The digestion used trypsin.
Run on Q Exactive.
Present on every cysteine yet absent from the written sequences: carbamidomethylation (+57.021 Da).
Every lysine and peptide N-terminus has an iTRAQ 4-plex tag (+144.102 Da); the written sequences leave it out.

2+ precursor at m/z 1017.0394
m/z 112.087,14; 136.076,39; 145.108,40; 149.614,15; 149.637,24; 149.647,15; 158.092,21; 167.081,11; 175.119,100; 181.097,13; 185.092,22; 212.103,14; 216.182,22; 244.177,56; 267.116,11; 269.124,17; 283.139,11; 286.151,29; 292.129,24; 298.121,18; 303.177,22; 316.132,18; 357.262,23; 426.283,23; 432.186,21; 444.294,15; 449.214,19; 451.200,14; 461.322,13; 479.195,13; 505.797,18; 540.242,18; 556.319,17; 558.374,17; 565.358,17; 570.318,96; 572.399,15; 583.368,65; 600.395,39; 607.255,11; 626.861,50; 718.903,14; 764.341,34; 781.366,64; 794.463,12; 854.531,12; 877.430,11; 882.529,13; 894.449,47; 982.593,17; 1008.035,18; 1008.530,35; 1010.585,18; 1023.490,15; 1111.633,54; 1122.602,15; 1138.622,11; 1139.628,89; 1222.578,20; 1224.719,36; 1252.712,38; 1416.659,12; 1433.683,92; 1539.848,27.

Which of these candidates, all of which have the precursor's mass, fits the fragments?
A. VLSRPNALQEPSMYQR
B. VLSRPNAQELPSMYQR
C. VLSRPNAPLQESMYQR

B, peptide VLSRPNAQELPSMYQR. The number of matched b and y ions is 13 for A, 19 for B and 10 for C.

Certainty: 0.99
Peak labels: imm R-NH3 = 112.09, imm Y = 136.08, tag ion = 145.11, y1-NH3 = 158.09, int(PS-H2O) = 167.08, y1 = 175.12, int(PS) = 185.09, int(PN) = 212.10, a1 = 216.18, b1 = 244.18, int(PNA) = 283.14, y2-NH3 = 286.15, int(YQ) = 292.13, int(PSM-H2O) = 298.12, y2 = 303.18, int(PSM) = 316.13, b2 = 357.26, b3-H2O = 426.28, b3 = 444.29, y3-NH3 = 449.21, int(PSMY) = 479.20, b8²⁺ = 505.80, int(PNAQE) = 540.24, b9²⁺ = 570.32, a4 = 572.40, b4-NH3 = 583.37, b4 = 600.40, int(PSMYQ) = 607.26, b10²⁺ = 626.86, b12²⁺ = 718.90, y6-NH3 = 764.34, y6 = 781.37, b6-NH3 = 794.46, a7 = 854.53, y7-NH3 = 877.43, b7 = 882.53, y7 = 894.45, a8 = 982.59, parent-H2O²⁺ = 1008.04, parent-NH3²⁺ = 1008.53, b8 = 1010.59, y8 = 1023.49, a9 = 1111.63, b9-NH3 = 1122.60, b9 = 1139.63, y10 = 1222.58, a10 = 1224.72, b10 = 1252.71, y12-NH3 = 1416.66, y12 = 1433.68